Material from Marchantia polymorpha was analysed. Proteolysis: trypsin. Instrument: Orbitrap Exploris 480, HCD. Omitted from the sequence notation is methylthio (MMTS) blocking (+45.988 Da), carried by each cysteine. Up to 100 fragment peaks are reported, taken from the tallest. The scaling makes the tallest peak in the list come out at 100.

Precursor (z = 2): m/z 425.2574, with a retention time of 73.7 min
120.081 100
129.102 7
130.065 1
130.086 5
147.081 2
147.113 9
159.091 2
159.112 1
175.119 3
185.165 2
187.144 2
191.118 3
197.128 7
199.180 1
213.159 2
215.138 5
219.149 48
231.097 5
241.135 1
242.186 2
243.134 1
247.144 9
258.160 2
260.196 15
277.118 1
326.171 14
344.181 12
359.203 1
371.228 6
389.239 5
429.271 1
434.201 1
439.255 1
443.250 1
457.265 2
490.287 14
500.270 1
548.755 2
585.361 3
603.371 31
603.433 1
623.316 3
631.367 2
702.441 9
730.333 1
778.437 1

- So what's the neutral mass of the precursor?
  From (m/z − 1.00728) × 2 we get 848.500 Da.

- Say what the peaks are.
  [(147.113, "y1"), (260.196, "y2"), (389.239, "y3"), (490.287, "y4"), (603.371, "y5"), (702.441, "y6"), (247.144, "b2"), (129.102, "y1-18"), (130.086, "y1-17"), (242.186, "y2-18"), (371.228, "y3-18"), (585.361, "y5-18"), (219.149, "a2"), (185.165, "internal-VL-28"), (187.144, "internal-LT-28"), (197.128, "internal-LT-18"), (213.159, "internal-VL"), (215.138, "internal-LT"), (231.097, "internal-TE"), (243.134, "internal-EL"), (326.171, "internal-LTE-18"), (344.181, "internal-LTE"), (443.250, "internal-VLTE"), (457.265, "internal-LTEL"), (120.081, "immonium F")]

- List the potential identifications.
  FVLTELK [almost certain, 99%]

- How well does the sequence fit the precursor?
  Referenced to the computed m/z of 425.2577, the error is -0.6 ppm.

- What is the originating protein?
  Bifunctional inhibitor/plant lipid transfer protein/seed storage helical domain-containing protein (Mp_7g02560, A0AAF6BVF1), residues 40 to 46.

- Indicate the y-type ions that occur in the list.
  y1, y2, y3, y4, y5 and y6.